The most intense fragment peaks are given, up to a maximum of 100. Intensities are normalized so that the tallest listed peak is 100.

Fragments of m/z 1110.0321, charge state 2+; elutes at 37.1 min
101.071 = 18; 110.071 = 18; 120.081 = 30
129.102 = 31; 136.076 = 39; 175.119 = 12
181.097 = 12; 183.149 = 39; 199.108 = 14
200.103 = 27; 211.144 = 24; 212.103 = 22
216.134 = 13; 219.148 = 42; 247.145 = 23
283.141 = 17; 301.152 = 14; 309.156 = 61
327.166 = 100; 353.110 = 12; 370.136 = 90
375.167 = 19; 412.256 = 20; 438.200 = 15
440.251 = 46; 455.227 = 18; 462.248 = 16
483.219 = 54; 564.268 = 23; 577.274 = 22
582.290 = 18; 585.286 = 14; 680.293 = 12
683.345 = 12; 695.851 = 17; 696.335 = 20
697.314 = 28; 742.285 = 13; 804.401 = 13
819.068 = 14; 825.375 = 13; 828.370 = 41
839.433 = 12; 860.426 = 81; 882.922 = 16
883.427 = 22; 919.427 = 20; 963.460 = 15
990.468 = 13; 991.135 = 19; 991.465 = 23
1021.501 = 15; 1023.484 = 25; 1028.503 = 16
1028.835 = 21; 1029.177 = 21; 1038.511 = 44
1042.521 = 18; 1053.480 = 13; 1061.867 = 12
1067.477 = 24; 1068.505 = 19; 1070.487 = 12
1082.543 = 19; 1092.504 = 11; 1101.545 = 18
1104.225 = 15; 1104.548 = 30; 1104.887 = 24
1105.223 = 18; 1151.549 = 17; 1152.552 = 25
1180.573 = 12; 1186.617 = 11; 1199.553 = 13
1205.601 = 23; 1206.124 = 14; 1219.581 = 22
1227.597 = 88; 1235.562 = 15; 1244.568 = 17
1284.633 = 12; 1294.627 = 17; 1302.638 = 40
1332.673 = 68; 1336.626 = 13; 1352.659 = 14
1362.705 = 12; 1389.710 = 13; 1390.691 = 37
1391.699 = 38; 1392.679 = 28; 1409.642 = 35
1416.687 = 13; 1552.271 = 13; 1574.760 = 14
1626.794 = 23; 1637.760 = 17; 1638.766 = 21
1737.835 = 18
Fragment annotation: 175.12 -> y1 +R, 462.25 -> y3 +WT, 577.27 -> y4 +D, 860.43 -> y7 +PSV, 1023.48 -> y8 +Y, 1151.55 -> y9 +Q, 1409.64 -> y12 +GSN, 1637.76 -> y14 +DL, 370.14 -> b3 +(+26)-NND, 483.22 -> b4 +I, 582.29 -> b5 +V, 697.31 -> b6 +D, 1068.51 -> b10, 353.11 -> b3-NH3, 680.29 -> b6-NH3, 455.23 -> a4, 101.07 -> immonium Q, 136.08 -> immonium Y, 1638.77 -> y14 13C
Proposed peptide: (+26)-NNDIVDLGSNQYPSVDWTR (fairly high, 90%)
Modified residues: an acetaldehyde adduct on the N-terminus
Theoretical neutral mass: 2218.0291 Da
Error: +9.3 ppm
Intensity explained: 23%
Cleavages seen: 11 of 18
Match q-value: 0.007
Protein match: beta-galactosidase (Amuc_0824, B2UQC2)
Observed mass: 2218.050 Da
Residues the ladder does not order: N1-D3, G8-N10, P13-V15, W17-T18

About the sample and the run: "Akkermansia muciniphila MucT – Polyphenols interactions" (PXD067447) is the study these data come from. Organism: Akkermansia muciniphila ATCC BAA-835. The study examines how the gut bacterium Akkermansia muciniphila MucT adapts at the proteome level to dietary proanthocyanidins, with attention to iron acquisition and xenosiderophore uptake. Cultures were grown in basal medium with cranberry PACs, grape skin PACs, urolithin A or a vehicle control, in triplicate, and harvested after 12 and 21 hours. Sample details: strain: MucT (ATCC BAA-835); material: cells; medium: basal medium; treatment: vehicle control; time: 12 h. For digestion, trypsin was used. Fragment spectra were generated by HCD and measured on Orbitrap Exploris 480.